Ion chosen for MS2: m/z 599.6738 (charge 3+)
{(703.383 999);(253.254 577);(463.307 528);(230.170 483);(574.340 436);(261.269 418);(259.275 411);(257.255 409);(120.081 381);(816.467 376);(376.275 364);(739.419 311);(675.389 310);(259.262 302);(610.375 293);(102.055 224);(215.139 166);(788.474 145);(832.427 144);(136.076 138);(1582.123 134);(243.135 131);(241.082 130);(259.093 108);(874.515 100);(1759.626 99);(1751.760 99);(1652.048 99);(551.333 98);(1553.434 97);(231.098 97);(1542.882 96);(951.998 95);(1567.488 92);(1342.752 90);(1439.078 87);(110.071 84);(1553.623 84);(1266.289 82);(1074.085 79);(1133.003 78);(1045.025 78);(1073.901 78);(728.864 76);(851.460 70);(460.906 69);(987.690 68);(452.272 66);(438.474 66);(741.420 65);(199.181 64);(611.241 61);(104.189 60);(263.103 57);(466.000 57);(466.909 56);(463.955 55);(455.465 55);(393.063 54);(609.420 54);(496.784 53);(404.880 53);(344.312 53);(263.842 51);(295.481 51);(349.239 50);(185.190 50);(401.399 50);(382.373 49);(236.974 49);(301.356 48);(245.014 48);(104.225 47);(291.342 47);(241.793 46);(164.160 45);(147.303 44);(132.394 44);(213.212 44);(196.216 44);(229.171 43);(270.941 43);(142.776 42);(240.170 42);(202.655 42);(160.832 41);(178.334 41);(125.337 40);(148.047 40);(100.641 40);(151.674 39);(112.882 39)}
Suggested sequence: SK(tmt)EEILEEFSK(tmt) (high)
Mods: a TMT 6/10/11-plex tag on K2 and a TMT 6/10/11-plex tag on K11 | Error: +1.2 ppm | Intensity explained: 40% | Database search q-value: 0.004 | Measured neutral mass: 1796.000 Da | Order not shown by the fragments: S1-E3, L6-E7
Fragment annotation: 102.055 -> imm E; 120.081 -> imm F; 230.170 -> whole tag; 376.275 -> y1; 463.307 -> y2; 574.340 -> b3; 610.375 -> y3; 675.389 -> a4; 703.383 -> b4; 739.419 -> y4; 788.474 -> a5; 816.467 -> b5

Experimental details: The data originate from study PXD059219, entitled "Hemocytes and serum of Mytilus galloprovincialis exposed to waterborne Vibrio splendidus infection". The sample comes from Mytilus galloprovincialis. Sample details: run type: fraction series; material: hemocytes; tmt mix: 5 control and 5 Vibrio splendidus infected pools; fraction: high pH fraction 4. Digested with trypsin. The peptides were measured on LTQ Orbitrap Elite.